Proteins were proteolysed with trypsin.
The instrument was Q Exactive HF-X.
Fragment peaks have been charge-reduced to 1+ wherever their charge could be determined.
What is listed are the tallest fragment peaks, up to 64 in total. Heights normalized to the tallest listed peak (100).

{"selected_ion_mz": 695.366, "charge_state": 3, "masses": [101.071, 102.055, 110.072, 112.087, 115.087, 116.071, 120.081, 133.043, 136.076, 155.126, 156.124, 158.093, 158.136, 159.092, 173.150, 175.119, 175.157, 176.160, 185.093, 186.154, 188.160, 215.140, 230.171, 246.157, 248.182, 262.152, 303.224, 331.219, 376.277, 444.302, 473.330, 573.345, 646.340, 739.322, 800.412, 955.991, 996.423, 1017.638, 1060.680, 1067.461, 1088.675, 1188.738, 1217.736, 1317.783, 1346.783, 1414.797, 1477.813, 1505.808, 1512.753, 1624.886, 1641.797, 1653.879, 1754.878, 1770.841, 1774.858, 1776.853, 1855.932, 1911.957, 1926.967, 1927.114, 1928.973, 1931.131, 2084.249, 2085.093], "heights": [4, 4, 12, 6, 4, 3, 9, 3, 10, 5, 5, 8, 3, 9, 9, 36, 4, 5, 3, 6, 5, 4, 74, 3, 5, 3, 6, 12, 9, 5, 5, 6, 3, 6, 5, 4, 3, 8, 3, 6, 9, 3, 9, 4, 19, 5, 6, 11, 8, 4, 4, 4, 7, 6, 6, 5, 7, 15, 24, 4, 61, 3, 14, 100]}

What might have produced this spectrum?
[TMT6plex]-TIESK[TMT6plex]AQEC[Carbamidomethyl]FQER, 0.99

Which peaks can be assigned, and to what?
101.071 (imm Q), 102.055 (imm E), 112.087 (imm R-NH3), 120.081 (imm F), 133.043 (imm C(cam)), 158.093 (y1-NH3), 175.119 (y1), 230.171 (intact tag), 303.224 (a1), 331.219 (b1), 444.302 (b2), 573.345 (b3), 739.322 (y5), 996.423 (y7), 1017.638 (b5), 1060.680 (a6), 1067.461 (y8), 1088.675 (b6), 1477.813 (a9), 1505.808 (b9)

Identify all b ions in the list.
b1, b2, b3, b5, b6 and b9.